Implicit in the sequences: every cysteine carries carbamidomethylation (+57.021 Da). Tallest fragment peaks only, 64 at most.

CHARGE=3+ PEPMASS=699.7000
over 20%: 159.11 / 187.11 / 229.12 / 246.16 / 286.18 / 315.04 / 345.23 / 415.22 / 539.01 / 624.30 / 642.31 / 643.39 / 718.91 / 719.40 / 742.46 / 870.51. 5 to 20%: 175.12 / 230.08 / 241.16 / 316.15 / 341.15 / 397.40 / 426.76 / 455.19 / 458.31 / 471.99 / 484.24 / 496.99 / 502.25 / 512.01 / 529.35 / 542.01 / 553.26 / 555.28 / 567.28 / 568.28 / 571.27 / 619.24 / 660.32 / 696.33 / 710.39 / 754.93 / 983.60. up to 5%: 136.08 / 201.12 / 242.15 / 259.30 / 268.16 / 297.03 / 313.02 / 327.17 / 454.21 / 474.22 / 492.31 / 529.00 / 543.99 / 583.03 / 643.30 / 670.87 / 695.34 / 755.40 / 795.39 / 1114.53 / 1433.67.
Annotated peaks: 175.12: y1 +R, 246.16: y2 +A, 345.23: y3 +V, 458.31: y4 +L, 529.35: y5 +A, 643.39: y6 +N, 742.46: y7 +V, 870.51: y8 +Q, 983.60: y9 +L, 492.31: y9 2+, 670.87: y13 2+, 719.40: y14 2+ +P, 754.93: y15 2+ +A, 187.11: b2 +SV, 286.18: b3 +V, 415.22: b4 +E, 502.25: b5 +S, 660.32: b7 +SA, 268.16: b3-H2O, 484.24: b5-H2O, 571.27: b6-H2O, 642.31: b7-H2O, 159.11: a2, 201.12: int VE-CO, 229.12: int VE, 230.08: int N[Deamidated]N, 242.15: int LQ, 316.15: int VES, 341.15: int PGAN[Deamidated], 455.19: int PGAN[Deamidated]N
Best match: SVVESSAPGAN[Deamidated]NLQVNALVAR
Probability correct: 50%
Next best: SVVESSAPGANN[Deamidated]LQVNALVAR [40%]
The site of the modification is ambiguous.
Protein's organism: Homo sapiens | Precursor neutral mass: 2096.078 Da

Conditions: The origin of the sample is Homo sapiens. Proteins were subjected to digestion with trypsin. These are HCD spectra.